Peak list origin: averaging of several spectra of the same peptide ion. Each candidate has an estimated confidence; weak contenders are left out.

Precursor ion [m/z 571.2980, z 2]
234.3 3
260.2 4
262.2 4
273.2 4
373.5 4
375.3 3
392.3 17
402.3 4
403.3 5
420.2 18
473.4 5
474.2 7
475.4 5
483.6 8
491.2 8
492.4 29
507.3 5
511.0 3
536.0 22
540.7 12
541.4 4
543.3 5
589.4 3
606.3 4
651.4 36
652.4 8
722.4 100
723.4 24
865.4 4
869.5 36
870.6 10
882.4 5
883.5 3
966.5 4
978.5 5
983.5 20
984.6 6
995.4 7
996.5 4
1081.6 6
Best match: ASNFADYLLK
Chance of being right: 99%
Chemical formula: C53H80N12O16
Theoretical neutral mass: 1140.5815 Da
Cleavages seen: 8 of 9
Source protein: Membrane-bound lytic murein transglycosylase C (mltC, P0C066)
Residues: 151-160
Order taken from the database: Y7-L8
Fragment matches: 260.2 = y2; 273.2 = b3; 392.3 = a4; 402.3 = b4-18; 403.3 = b4-17; 420.2 = b4; 474.2 = b5-17; 491.2 = b5; 492.4 = y8^2; 536.0 = y9^2; 606.3 = b6; 651.4 = y5; 652.4 = y5 13C; 722.4 = y6; 723.4 = y6 13C; 865.4 = b8-17; 869.5 = y7; 870.6 = y7 13C; 882.4 = b8; 883.5 = b8 13C; 966.5 = y8-17; 978.5 = b9-17; 983.5 = y8; 984.6 = y8 13C; 995.4 = b9; 996.5 = b9 13C

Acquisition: Species of origin: Escherichia coli. Tandem mass spectra were obtained by CID. The fragment scans are low resolution (about ±0.5 m/z).